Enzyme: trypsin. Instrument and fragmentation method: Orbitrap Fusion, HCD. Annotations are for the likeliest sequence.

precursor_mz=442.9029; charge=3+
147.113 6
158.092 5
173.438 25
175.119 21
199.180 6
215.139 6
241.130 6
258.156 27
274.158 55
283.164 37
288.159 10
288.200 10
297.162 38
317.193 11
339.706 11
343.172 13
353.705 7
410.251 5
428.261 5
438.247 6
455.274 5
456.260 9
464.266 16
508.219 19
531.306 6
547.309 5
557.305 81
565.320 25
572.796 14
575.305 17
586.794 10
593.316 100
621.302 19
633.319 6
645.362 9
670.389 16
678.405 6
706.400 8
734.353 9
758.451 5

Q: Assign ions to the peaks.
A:
| m/z | ion |
|---|---|
| 175.119 | y1 +R |
| 508.219 | y4 +GEM(+15.99) |
| 621.302 | y5 +L |
| 343.172 | b3 +EGR |
| 456.260 | b4 +I |
| 593.316 | b5 +H |
| 297.162 | b5^2+ |
| 706.400 | b6 +I |
| 353.705 | b6^2+ |
| 158.092 | y1-NH3 |
| 258.156 | y2-CH4SO |
| 557.305 | y5-CH4SO |
| 670.389 | y6-CH4SO |
| 438.247 | b4-H2O |
| 575.305 | b5-H2O |
| 288.159 | b5-H2O^2+ |
| 428.261 | a4 |
| 565.320 | a5 |
| 678.405 | a6 |

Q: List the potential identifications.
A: EGRIHILGEM(+15.99)R
Confidence: 99%

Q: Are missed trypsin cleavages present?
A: The sequence shows 1: after R3.